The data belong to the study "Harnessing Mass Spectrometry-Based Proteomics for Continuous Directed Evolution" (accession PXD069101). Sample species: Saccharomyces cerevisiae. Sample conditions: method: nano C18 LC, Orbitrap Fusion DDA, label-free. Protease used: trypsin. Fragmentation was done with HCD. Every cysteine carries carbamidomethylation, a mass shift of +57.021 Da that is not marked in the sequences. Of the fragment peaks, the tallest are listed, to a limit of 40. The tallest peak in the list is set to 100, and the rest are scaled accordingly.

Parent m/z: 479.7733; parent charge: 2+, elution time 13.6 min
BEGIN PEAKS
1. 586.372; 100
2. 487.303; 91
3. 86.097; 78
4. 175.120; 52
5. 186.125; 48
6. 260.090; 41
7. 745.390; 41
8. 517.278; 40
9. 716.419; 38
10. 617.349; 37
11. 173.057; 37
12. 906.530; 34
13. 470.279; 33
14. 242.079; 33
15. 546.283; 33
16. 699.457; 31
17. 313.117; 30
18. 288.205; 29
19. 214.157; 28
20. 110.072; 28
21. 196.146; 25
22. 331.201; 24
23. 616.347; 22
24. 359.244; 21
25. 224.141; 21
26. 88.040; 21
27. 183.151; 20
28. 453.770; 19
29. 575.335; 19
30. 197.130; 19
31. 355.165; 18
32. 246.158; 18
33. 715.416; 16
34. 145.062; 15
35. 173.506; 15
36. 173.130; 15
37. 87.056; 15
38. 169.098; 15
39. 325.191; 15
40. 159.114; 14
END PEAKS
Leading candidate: DGSLVQIAR, probability 99%
Modifications: none | Calculated monoisotopic mass: 957.5243 Da | Explained intensity: 47% | From protein: Aminomethyltransferase, mitochondrial (GCV1, P48015) | Protein positions: 203-211 | Taxon: Saccharomyces cerevisiae | Neutral mass: 957.532 Da
Fragment annotation:
86.10: Imm-L/I
88.04: a1
145.06: a2
173.06: b2
175.12: y1
242.08: b3-H2O
246.16: y2
260.09: b3
355.17: b4-H2O
359.24: y3
470.28: y4-NH3
487.30: y4
586.37: y5
699.46: y6